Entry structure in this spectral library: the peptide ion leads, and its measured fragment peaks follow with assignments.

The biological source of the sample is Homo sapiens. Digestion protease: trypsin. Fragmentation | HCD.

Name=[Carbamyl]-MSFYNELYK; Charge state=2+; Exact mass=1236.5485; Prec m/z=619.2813
M/Z	height (%)	annotation
101.0714	7
102.0551	15	imm(E)
110.0714	19
120.0809	56	imm(F)
129.1024	87	y1-H2O+
130.0865	45	y1-NH3+
136.0759	81	imm(Y)
141.1022	19
147.0587	20	a1+
147.1130	53	y1+
169.0971	21
169.1340	6
175.1197	31
185.1653	48
189.0690	17
197.1286	15
201.1234	17
207.1132	6
210.0264	23
213.1593	22
215.1385	10
216.0805	7
216.0994	7
226.0822	12
232.1407	13
234.0909	100	a2+
243.1342	7
244.0745	18	b2-H2O+
244.0958	33
246.1295	7
262.0862	31	b2+
270.1449	16
270.1811	19
278.1136	20
283.1430	14
305.1834	6
310.1763	34	y2+
357.1786	29	NEL internal
374.2113	11
391.1423	20	b3-H2O+
407.1562	17	YNE internal
409.1578	7	b3+
423.2626	22	y3+
497.2703	6
520.2385	6	YNEL internal
531.2885	22
554.2255	14	FYNE internal
584.8462	17
600.8751	50
602.8600	37
641.2604	6
644.3728	21
666.3414	20	y5+
757.4536	18
829.4089	18	y6+
865.4819	7
866.4863	19
871.4963	14
972.5441	29
976.4838	12	y7+
1021.5873	6
1022.5982	10
1043.5875	28
1063.5043	14	y8+
Est. probability: 0.99

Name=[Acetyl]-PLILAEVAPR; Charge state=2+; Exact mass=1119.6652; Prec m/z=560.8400
M/Z	height (%)	annotation
101.0720	3
103.0396	3
112.0762	94	a1+
120.0811	30
129.1029	4
130.0869	3
131.0704	2
133.0862	17
136.0761	6
147.1131	4
156.5239	2
156.9014	2
158.0932	3	y1-NH3+
175.1189	12	y1+
178.0535	15
179.1547	19
197.1650	13
199.1095	3
199.1806	10	LI-CO internal
201.1236	5
207.1494	12
210.0251	10
225.1599	81	a2+
227.1756	3	LI internal
233.0778	10
235.1438	19	b2-H2O+
253.1547	100	b2+
255.1459	26	y2-NH3+
257.0235	3
263.1382	3
272.1718	15	y2+
314.1712	4	LAE internal
326.1832	6	y3-NH3+
332.1068	3
343.2086	10	y3+
366.2397	29	b3+
442.2773	25	y4+
461.2456	14
507.8626	4
508.8558	5
523.8989	40
524.8892	58
525.8796	56
526.8716	49
541.9088	52
542.9030	46
543.8935	25
544.8759	19
562.8892	4
571.3231	19	y5+
642.3587	63	y6+
755.3082	3
755.4419	84	y7+
794.4141	4
868.5267	58	y8+
981.6074	29	y9+
1112.9847	3
Est. probability: 0.99